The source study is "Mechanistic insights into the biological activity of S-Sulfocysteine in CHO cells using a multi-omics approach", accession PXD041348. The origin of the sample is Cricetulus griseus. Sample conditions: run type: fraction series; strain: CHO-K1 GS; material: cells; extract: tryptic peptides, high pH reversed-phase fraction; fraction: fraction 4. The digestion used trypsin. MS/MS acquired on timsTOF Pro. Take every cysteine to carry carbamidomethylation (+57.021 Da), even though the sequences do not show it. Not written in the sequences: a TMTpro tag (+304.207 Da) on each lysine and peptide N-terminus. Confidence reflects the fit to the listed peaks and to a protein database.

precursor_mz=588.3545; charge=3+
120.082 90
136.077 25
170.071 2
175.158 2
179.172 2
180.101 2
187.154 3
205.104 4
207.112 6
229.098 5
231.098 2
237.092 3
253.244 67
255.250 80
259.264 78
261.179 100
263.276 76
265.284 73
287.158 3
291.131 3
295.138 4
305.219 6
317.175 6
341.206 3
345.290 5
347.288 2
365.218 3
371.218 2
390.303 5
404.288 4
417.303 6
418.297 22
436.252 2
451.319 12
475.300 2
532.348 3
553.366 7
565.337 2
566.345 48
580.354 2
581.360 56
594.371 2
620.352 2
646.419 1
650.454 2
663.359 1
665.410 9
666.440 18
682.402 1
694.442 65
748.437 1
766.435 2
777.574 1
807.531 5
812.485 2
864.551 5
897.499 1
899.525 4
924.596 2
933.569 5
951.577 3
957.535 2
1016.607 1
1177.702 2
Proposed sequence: IYIIGSFVDK
Match probability: 0.99
Competing matches: none
Elemental formula: C72[13C]14H137N13[15N]4O21 | Calculated mass: 1762.0526 Da | Share of listed intensity explained: 39% | Bonds covered: 9 of 9 | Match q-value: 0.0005 | Observed mass: 1762.042 Da | Stretches of unproven order: none
Assigned peaks: 120.082 (imm(F)), 694.442 (b3), 581.360 (b2), 566.345 (y2), 136.077 (imm(Y)), 418.297 (b1), 666.440 (a3), 451.319 (y1), 665.410 (y3), 553.366 (a2), 807.531 (b4), 864.551 (b5), 390.303 (a1), 933.569 (b6-H2O), 899.525 (y5), 951.577 (b6), 812.485 (y4)